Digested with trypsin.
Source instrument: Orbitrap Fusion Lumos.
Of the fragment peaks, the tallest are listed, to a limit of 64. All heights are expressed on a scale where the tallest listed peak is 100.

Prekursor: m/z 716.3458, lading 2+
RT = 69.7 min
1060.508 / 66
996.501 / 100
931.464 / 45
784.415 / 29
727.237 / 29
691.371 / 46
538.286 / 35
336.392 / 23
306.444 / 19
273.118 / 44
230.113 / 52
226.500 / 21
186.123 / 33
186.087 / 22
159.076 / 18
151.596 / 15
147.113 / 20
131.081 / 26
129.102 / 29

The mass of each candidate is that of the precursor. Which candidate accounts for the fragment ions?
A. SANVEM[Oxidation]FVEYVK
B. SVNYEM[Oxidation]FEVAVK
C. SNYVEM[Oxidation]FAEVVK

A

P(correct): 99%
Ion assignments: [(147.113, "y1"), (538.286, "y4"), (784.415, "y6"), (931.464, "y7"), (1060.508, "y8"), (159.076, "b2"), (273.118, "b3"), (129.102, "y1-H2O"), (996.501, "y8-CH4SO"), (131.081, "a2"), (186.087, "AN internal")]